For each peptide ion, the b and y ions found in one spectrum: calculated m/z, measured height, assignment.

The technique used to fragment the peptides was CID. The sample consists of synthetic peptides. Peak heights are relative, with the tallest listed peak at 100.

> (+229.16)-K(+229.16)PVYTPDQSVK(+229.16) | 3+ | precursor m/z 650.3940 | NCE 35
#1 294.218 [10] <b1^2>
#2 342.744 [4] <b2^2>
#3 345.721 [2] <y4^2>
#4 376.276 [33] <y1>
#5 392.278 [15] <b3^2>
#6 451.761 [19] <y6^2>
#7 473.810 [59] <b4^2>
#8 475.344 [24] <y2>
#9 502.285 [31] <y7^2>
#10 524.334 [100] <b5^2>
#11 562.376 [35] <y3>
#12 572.860 [8] <b6^2>
#13 583.816 [6] <y8^2>
#14 587.428 [28] <b1>
#15 630.374 [80] <b7^2>
#16 633.351 [9] <y9^2>
#17 681.877 [4] <y10^2>
#18 684.481 [2] <b2>
#19 690.435 [38] <y4>
#20 694.403 [23] <b8^2>
#21 737.919 [19] <b9^2>
#22 783.549 [7] <b3>
#23 787.453 [10] <b10^2>
#24 805.462 [14] <y5>
#25 902.514 [60] <y6>
#26 946.613 [11] <b4>
#27 1003.562 [13] <y7>
#28 1047.660 [20] <b5>
#29 1144.713 [11] <b6>
#30 1166.625 [4] <y8>
#31 1259.740 [2] <b7>
#32 1362.747 [6] <y10>

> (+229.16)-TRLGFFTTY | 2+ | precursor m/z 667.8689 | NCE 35
#1 283.129 [19] <y2>
#2 329.216 [2] <b4^2>
#3 331.218 [3] <b1>
#4 384.177 [1] <y3>
#5 402.750 [7] <b5^2>
#6 476.284 [17] <b6^2>
#7 487.319 [8] <b2>
#8 526.808 [42] <b7^2>
#9 531.245 [2] <y4>
#10 577.332 [100] <b8^2>
#11 600.403 [4] <b3>
#12 657.424 [4] <b4>
#13 804.493 [11] <b5>
#14 848.419 [3] <y7>
#15 951.561 [19] <b6>
#16 1004.520 [5] <y8>
#17 1052.609 [16] <b7>
#18 1153.657 [5] <b8>

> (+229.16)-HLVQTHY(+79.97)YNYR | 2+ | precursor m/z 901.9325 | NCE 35
#1 338.182 [16] <y2>
#2 367.229 [63] <b1>
#3 429.663 [3] <y5^2>
#4 452.225 [23] <y3>
#5 473.277 [36] <b6^2>
#6 480.313 [100] <b2>
#7 498.192 [1] <y6^2>
#8 548.716 [3] <y7^2>
#9 579.382 [95] <b3>
#10 594.792 [20] <b7^2>
#11 612.745 [4] <y8^2>
#12 615.289 [36] <y4>
#13 662.280 [4] <y9^2>
#14 676.323 [11] <b8^2>
#15 707.440 [71] <b4>
#16 718.822 [19] <y10^2>
#17 733.345 [21] <b9^2>
#18 808.488 [38] <b5>
#19 814.877 [45] <b10^2>
#20 858.318 [96] <y5>
#21 945.547 [37] <b6>
#22 995.377 [59] <y6>
#23 1096.425 [80] <y7>
#24 1188.576 [23] <b7>
#25 1224.483 [3] <y8>
#26 1323.552 [83] <y9>
#27 1351.640 [7] <b8>
#28 1436.636 [50] <y10>
#29 1465.683 [16] <b9>
#30 1628.746 [28] <b10>

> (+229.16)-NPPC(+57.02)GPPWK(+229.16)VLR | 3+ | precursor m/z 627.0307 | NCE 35
#1 344.213 [22] <b1>
#2 441.266 [2] <b2>
#3 514.334 [1] <y6^2>
#4 562.861 [10] <y7^2>
#5 591.371 [5] <y8^2>
#6 671.387 [6] <y9^2>
#7 698.349 [3] <b4>
#8 719.913 [16] <y10^2>
#9 744.529 [1] <y4>
#10 746.910 [10] <b9^2>
#11 755.371 [10] <b5>
#12 768.440 [100] <y11^2>
#13 796.445 [10] <b10^2>
#14 852.987 [23] <b11^2>
#15 1027.661 [2] <y6>
#16 1124.714 [1] <y7>
#17 1181.736 [1] <y8>

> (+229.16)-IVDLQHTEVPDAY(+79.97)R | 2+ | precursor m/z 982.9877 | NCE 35
#1 343.254 [3] <b1>
#2 442.323 [2] <b2>
#3 489.186 [21] <y3>
#4 515.716 [2] <y8^2>
#5 557.350 [19] <b3>
#6 604.213 [4] <y4>
#7 670.434 [6] <b4>
#8 701.265 [33] <y5>
#9 774.417 [1] <b12^2>
#10 798.492 [10] <b5>
#11 800.334 [8] <y6>
#12 811.864 [3] <y13^2>
#13 895.932 [7] <b13^2>
#14 929.376 [17] <y7>
#15 935.551 [100] <b6>
#16 1030.424 [12] <y8>
#17 1036.599 [4] <b7>
#18 1165.641 [10] <b8>
#19 1167.483 [7] <y9>
#20 1264.710 [20] <b9>
#21 1361.763 [1] <b10>
#22 1408.626 [9] <y11>
#23 1476.790 [8] <b11>
#24 1523.653 [2] <y12>
#25 1622.721 [3] <y13>
#26 1790.856 [2] <b13>

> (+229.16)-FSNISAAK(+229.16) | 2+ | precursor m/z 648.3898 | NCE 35
#1 359.737 [2] <y5^2>
#2 376.276 [64] <y1>
#3 377.239 [41] <b1>
#4 447.313 [56] <y2>
#5 460.274 [1] <y7^2>
#6 464.271 [17] <b2>
#7 518.350 [25] <y3>
#8 578.314 [49] <b3>
#9 605.382 [100] <y4>
#10 691.398 [42] <b4>
#11 718.466 [24] <y5>
#12 778.430 [29] <b5>
#13 832.509 [30] <y6>
#14 849.467 [36] <b6>
#15 919.541 [88] <y7>
#16 920.504 [61] <b7>